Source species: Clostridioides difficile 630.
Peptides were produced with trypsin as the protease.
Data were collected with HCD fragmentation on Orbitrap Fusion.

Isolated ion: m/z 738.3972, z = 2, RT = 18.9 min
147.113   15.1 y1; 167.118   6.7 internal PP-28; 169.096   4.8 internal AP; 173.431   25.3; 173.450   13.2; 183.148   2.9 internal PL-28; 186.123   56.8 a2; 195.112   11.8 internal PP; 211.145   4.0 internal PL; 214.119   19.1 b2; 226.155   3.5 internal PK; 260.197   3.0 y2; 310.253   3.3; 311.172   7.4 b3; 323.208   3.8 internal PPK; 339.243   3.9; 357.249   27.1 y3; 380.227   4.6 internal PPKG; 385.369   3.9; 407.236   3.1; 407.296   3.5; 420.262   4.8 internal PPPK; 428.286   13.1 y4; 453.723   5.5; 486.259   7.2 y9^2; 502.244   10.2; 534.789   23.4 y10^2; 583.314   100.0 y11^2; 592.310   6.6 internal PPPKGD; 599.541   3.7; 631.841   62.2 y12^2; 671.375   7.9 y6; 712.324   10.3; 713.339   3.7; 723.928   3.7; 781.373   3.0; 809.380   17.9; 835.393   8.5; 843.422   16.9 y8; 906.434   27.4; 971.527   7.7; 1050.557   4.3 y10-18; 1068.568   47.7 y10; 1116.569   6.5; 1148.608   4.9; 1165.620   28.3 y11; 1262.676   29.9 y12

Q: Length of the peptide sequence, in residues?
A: 14 amino acid residues.

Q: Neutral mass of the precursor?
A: Subtract 1.00728 from the m/z and multiply the result by 2: 1474.780 Da.

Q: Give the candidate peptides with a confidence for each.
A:
- NVPPPKGDNEAPLK, firm

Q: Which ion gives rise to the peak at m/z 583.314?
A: The signal at m/z 583.314 corresponds to y11^2, namely the last 11 residues (PPKGDNEAPLK), charge 2+.

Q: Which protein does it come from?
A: Elongation factor 4 (lepA, Q182F4), residues 183 to 196.

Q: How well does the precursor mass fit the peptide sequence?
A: We calculate m/z 738.3963, so the error is +1.3 ppm.